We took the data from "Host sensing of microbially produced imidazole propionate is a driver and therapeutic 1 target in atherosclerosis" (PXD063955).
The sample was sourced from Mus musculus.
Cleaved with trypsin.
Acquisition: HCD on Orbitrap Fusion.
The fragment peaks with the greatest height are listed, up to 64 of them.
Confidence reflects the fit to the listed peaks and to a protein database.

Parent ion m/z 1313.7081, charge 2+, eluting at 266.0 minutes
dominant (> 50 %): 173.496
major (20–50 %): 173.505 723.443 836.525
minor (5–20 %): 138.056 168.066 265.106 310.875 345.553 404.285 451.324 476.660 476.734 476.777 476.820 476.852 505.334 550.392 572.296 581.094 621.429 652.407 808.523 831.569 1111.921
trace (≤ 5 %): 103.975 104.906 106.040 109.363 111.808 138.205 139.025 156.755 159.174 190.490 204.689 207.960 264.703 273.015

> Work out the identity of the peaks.
451.324: y1, 550.392: y2, 621.429: y3, 831.569: y5, 404.285: b1, 505.334: b2, 652.407: b3, 723.443: b4, 836.525: b5

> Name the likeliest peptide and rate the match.
(tmtpro)-VTFALPDDEAEDTSPLAVK(tmtpro)
Match confidence: high, 99%

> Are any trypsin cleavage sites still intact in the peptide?
None present.

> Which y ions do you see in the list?
y1, y2, y3 and y5.